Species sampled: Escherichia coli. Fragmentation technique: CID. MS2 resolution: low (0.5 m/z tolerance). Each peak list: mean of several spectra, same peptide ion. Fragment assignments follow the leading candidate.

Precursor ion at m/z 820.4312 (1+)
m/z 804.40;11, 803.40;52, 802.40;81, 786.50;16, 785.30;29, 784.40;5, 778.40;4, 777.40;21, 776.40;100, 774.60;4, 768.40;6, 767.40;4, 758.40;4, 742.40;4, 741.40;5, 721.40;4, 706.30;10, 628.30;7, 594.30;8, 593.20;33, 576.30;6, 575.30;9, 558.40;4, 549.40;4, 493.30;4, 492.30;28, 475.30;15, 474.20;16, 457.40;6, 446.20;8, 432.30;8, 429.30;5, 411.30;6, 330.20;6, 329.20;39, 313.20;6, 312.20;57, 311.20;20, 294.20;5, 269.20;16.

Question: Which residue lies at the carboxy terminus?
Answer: Arginine, i.e. R.

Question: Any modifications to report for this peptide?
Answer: No, none.

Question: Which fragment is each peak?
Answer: {"802.40": "prec-H2O", "312.20": "y3-NH3", "329.20": "y3 or b3", "593.20": "y5", "492.30": "b4 or y4", "311.20": "y3-H2O", "474.20": "b4-H2O", "575.30": "y5-H2O", "594.30": "y5 M+1", "628.30": "b6-H2O", "721.40": "y6"}

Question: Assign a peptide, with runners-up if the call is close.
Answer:
* VQTYPGR	99%

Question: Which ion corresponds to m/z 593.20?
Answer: For m/z 593.20, the assignment is y5: the last 5 residues (TYPGR), charge 1+.

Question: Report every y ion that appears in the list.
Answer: y5 and y6.

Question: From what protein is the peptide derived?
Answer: Glycerophosphodiester phosphodiesterase, periplasmic (glpQ, P09394), residues 129 to 135.